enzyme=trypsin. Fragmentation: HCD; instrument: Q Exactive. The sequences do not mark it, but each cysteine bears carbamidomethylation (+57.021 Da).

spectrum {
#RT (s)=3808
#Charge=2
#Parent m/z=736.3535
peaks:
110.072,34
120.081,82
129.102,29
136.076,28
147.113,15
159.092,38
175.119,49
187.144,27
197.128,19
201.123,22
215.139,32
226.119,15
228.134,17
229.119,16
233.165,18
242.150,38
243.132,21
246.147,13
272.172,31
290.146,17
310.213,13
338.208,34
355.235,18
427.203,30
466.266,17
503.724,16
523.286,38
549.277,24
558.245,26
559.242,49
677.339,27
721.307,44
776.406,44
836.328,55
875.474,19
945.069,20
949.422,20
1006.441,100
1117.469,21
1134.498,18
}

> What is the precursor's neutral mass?
(m/z − 1.00728) × 2 = 1470.692 Da.

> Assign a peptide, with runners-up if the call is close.
[-17.0265]-QLLQGLDYMHDR, 99%

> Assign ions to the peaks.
{"y(8)": 1006.441, "y(6)": 836.328, "y(1)": 175.119, "y(9)-NH3++": 559.242, "y(5)": 721.307, "b(5)": 523.286, "internal-LQ": 242.150, "immonium H": 110.072, "b(3)": 338.208, "y(3)": 427.203, "immonium Y": 136.076, "y(4)": 558.245, "internal-LD-CO": 201.123, "y(9)-NH3": 1117.469, "y(7)": 949.422, "a(2)": 197.128, "internal-LLQ": 355.235, "y(9)": 1134.498, "y(2)": 290.146, "b(4)": 466.266, "internal-LD": 229.119, "y(8)++": 503.724, "a(3)": 310.213}

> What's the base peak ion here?
That peak, m/z 1006.441, is y(8): the last 8 residues (GLDYMHDR), charge 1+.

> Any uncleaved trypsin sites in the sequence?
No missed cleavages.

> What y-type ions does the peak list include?
y1, y2, y3, y4, y5, y6, y7, y8 and y9.

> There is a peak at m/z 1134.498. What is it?
m/z 1134.498 is due to y(9), that is, the last 9 residues (QGLDYMHDR), charge 1+.